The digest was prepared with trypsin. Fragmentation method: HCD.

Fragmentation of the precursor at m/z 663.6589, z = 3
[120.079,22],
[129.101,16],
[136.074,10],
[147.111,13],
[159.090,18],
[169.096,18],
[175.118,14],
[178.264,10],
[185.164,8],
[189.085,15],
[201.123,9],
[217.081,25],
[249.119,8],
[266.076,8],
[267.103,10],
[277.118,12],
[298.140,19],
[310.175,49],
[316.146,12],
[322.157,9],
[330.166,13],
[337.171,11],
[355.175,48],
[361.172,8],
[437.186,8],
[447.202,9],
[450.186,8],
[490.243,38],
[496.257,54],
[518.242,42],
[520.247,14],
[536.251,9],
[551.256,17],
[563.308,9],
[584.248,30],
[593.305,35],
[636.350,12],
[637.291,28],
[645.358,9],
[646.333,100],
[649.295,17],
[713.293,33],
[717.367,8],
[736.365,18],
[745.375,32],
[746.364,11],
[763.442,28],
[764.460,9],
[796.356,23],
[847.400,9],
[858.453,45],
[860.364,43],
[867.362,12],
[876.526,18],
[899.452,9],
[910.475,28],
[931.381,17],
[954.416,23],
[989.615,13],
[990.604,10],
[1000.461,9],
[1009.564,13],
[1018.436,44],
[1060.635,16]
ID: AKSELSEILSAFEFM[Oxidation]DR
Confidence in the match: 0.99
PTMs: oxidation on M15; Formula: C87H137N21O30S; Mass error: -0.6 ppm; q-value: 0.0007; Order not shown by the fragments: A1-E7, M15-D16
Fragment ions: 858.453 = b8 | 1018.436 = y8 | 860.364 = y6 | 713.293 = y5 | 745.375 = b7 | 584.248 = y4 | 120.079 = imm(F) | 649.295 = y5-CH4SO | 931.381 = y7 | 175.118 = y1 | 330.166 = internal SEL | 437.186 = y3